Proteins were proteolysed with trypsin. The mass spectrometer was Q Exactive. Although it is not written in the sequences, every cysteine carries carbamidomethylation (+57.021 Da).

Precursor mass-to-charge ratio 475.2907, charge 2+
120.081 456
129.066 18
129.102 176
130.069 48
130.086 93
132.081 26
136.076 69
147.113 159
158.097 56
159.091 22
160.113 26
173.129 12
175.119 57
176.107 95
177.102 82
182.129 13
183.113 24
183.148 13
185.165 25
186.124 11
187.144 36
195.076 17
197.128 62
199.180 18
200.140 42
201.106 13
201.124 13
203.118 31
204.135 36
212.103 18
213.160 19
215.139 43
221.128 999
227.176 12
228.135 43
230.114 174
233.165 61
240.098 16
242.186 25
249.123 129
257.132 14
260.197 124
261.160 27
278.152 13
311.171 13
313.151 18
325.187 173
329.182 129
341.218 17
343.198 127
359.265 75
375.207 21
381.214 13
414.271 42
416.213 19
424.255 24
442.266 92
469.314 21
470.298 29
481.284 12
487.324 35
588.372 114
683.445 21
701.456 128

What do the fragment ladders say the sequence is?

Precursor (2+) at m/z 475.2907: neutral mass 948.567 Da.

y ions in order from the C-terminus, measured from water plus a proton (19.018):
y1 147.113: +128.095 = K
y2 260.197: +113.084 = L/I
y3 359.265: +99.068 = V
y4 487.324: +128.059 = Q
y5 588.372: +101.048 = T
y6 701.456: +113.084 = L/I
Remainder from the last y ion to MH+: 248.12 = tentatively F + T, order unknown

Sequence with mass gaps: <248.12>LTQVLK. Read L as L or I.

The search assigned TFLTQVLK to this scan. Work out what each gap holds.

Gap 248.12 -> TF (248.116)
Calculated mass 948.564 Da; observed 948.567 Da.

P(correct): 99%
Fragment assignments: 221.128 -> a2; 120.081 -> Imm-F; 129.102 -> y1-H2O; 230.114 -> int TQ; 325.187 -> int LTQ-H2O; 147.113 -> y1; 329.182 -> int TQV; 249.123 -> b2; 701.456 -> y6; 343.198 -> int LTQ; 260.197 -> y2; 588.372 -> y5; 130.086 -> y1-NH3; 442.266 -> int LTQV; 359.265 -> y3; 197.128 -> int LT-H2O; 233.165 -> int FL-CO; 228.135 -> int QV; 215.139 -> int LT; 200.140 -> int QV-CO; 187.144 -> int LT-CO; 487.324 -> y4; 470.298 -> y4-NH3; 261.160 -> int FL; 185.165 -> int VL-CO; 242.186 -> y2-H2O; 469.314 -> y4-H2O; 683.445 -> y6-H2O; 213.160 -> int VL; 212.103 -> int TQ-H2O; 341.218 -> int QVL; 311.171 -> int TQV-H2O